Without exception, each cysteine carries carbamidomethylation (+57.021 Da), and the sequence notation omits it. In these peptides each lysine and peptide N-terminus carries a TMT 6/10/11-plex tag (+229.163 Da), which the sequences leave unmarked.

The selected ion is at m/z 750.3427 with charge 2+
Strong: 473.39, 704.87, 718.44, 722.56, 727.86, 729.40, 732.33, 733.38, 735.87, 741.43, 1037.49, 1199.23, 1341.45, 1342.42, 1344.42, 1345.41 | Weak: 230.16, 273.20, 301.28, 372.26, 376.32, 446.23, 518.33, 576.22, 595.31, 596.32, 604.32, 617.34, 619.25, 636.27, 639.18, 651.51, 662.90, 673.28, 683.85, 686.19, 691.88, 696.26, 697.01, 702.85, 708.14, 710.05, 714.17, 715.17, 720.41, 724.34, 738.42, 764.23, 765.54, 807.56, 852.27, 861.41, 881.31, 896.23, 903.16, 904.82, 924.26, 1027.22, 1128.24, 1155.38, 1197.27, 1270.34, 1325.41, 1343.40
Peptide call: AATMCCLCQR
Reliability: 99%
Modifications: only the fixed ones
Monoisotopic mass: 1498.6716 Da
Error: -0.5 ppm
Intensity explained: 27%
Bond coverage: 9 of 9
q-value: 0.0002
Protein: Zinc finger homeobox protein 3 (ZFHX3, Q15911)
Protein's organism: Homo sapiens
Explained peaks: 896.23 is y6, 1027.22 is y7, 1128.24 is y8, 1199.23 is y9, 301.28 is b1, 372.26 is b2, 473.39 is b3, 604.32 is b4, 764.23 is b5, 924.26 is b6, 1037.49 is b7, 1197.27 is b8, 1325.41 is b9, 273.20 is a1, 741.43 is precursor-H2O++

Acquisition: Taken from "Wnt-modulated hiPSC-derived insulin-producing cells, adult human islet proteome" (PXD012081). This one is from Homo sapiens. Sample details: run type: fraction series; material: hiPSC-derived pancreatic endocrine cells and adult pancreatic islets (mixed in TMT pool); extract: basic pH reversed-phase peptide fraction. The protein sample was treated with trypsin for digestion. Spectra were acquired by CID fragmentation; the instrument was Orbitrap Fusion. Fragments were measured at unit resolution, so match them within 0.5 m/z.